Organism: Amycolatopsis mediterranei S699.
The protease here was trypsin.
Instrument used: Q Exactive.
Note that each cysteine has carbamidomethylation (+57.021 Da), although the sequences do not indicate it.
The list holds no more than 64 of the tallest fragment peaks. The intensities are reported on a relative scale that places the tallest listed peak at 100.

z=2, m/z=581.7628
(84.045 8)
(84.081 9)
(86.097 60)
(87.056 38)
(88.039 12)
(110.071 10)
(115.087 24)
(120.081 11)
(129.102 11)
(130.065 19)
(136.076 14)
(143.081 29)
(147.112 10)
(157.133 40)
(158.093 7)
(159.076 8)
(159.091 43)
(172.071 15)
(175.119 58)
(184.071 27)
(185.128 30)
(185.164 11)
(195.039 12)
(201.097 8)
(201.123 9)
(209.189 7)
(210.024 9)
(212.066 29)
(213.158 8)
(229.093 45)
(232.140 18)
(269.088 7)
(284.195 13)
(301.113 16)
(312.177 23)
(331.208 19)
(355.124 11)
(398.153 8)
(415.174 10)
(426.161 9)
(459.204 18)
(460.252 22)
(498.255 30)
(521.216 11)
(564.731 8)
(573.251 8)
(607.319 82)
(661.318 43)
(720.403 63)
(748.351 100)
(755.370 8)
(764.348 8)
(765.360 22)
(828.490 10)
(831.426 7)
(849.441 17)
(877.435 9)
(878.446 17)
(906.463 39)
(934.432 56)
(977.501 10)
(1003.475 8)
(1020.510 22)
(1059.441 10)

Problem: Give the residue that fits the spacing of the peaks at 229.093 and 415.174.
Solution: The difference is 186.081, which corresponds to tryptophan (W), residue mass 186.079.

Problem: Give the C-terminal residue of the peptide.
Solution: Residue: arginine (R).

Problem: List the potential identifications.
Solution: NNWSYWHR (prob. 0.99)

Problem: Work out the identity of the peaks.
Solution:
a1	87.06
Imm-H	110.07
Imm-Y	136.08
y1-NH3	158.09
Imm-W	159.09
y1	175.12
a2	201.10
b2-NH3	212.07
b2	229.09
y2	312.18
b3	415.17
y6-NH3++	459.20
y3	498.26
parent-NH3++	573.25
y4	661.32
y5	748.35
y6	934.43
Probably co-isolated: AANGEIFEVGR (2+, m/z 581.80): b2 143.08, y2 232.14, y3 331.21, y4 460.25, y5 607.32, y6 720.40, y7 849.44, y8 906.46, y9 1020.51